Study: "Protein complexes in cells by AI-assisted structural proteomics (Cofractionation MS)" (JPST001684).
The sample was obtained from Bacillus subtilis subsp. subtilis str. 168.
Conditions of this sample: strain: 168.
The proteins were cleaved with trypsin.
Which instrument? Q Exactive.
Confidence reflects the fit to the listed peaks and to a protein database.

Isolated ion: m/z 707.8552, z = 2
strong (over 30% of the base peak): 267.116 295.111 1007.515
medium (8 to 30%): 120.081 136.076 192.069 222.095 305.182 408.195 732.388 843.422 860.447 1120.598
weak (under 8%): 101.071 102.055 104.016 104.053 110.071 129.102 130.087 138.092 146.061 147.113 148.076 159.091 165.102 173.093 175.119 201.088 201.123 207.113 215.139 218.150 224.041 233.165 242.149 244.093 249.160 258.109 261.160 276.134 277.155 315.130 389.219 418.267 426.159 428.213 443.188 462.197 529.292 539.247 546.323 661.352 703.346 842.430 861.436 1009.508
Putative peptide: MYIFQADQLSAK
Confidence in the match: confident, 99%
PTMs: none
Precursor error: -0.3 ppm
Intensity explained: 84%
Protein's organism: Bacillus subtilis
Neutral mass: 1413.696 Da
Fragment ions:
101.071  Imm-Q
104.053  Imm-M
120.081  Imm-F
129.102  y(1)-H2O
130.087  y(1)-NH3
136.076  Imm-Y
147.113  y(1)
201.123  y(2)-NH3
218.150  y(2)
233.165  IF-CO internal
242.149  QL internal
244.093  DQ internal
249.160  YI-CO internal
261.160  IF internal
267.116  a(2)
276.134  FQ internal
277.155  YI internal
295.111  b(2)
305.182  y(3)
315.130  QAD internal
389.219  IFQ internal
408.195  b(3)
418.267  y(4)
428.213  ADQL internal
443.188  QADQ internal
462.197  FQAD internal
529.292  y(5)-NH3
546.323  y(5)
661.352  y(6)
732.388  y(7)
842.430  y(8)-H2O
843.422  y(8)-NH3
860.447  y(8)
1007.515  y(9)
1120.598  y(10)